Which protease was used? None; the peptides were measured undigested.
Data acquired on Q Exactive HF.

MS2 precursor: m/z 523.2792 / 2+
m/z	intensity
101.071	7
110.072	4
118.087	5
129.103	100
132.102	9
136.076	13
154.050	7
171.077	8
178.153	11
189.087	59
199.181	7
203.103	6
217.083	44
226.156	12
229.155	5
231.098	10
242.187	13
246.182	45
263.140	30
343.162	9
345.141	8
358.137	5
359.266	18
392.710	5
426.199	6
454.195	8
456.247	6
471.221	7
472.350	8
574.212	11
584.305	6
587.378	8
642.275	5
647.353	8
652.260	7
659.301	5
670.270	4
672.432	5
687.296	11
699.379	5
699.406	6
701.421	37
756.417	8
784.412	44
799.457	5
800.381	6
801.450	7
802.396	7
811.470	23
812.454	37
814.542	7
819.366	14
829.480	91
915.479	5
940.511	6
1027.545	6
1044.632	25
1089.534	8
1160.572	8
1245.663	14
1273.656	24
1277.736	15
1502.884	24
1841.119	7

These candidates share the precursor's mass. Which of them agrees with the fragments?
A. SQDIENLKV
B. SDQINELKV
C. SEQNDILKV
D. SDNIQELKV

C, i.e. SEQNDILKV.

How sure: firm
Identified fragments: {"y7": 829.480, "a2": 189.087, "y2": 246.182, "b2": 217.083, "y6": 701.421, "y7-NH3": 812.454, "y7-H2O": 811.470, "y3": 359.266, "internal LK": 242.187, "b5": 574.212, "b6": 687.296, "internal NDI": 343.162, "b3": 345.141, "y4": 472.350, "y5": 587.378, "immonium Q": 101.071, "internal QNDI": 471.221, "internal NDIL": 456.247, "y8-H2O": 940.511, "b7": 800.381, "y2-NH3": 229.155, "y1": 118.087, "a6": 659.301, "internal QND": 358.137, "b6-NH3": 670.270}